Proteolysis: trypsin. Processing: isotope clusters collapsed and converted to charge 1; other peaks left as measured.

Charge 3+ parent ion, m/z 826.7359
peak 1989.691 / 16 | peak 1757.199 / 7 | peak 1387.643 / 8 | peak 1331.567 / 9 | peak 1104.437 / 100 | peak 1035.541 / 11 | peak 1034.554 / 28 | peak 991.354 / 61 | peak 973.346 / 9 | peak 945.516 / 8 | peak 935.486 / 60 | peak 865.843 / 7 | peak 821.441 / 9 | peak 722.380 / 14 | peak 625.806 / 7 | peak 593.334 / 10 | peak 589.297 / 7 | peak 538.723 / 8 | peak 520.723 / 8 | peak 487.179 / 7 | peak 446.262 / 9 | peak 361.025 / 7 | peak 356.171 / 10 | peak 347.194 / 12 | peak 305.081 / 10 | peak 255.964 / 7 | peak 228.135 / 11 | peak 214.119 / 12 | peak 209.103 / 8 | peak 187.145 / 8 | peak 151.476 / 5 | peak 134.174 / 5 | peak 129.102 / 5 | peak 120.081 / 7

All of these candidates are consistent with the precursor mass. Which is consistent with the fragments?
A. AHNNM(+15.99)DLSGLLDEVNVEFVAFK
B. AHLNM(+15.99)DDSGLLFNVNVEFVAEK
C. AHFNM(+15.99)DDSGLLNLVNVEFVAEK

C, i.e. AHFNM(+15.99)DDSGLLNLVNVEFVAEK. b and y ions that find a matching peak: 1 for A, 8 for B and 12 for C.

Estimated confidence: firm, 99%
Assigned peaks:
- 120.08: immonium F
- 129.10: y1-18
- 209.10: b2
- 214.12: int(VN)
- 228.14: int(LN)
- 347.19: y3
- 356.17: b3
- 446.26: y4
- 487.18: b9-18^2
- 593.33: y5
- 722.38: y6
- 821.44: y7
- 935.49: y8
- 973.35: b9-18
- 991.35: b9
- 1034.55: y9
- 1104.44: b10
- 1331.57: b12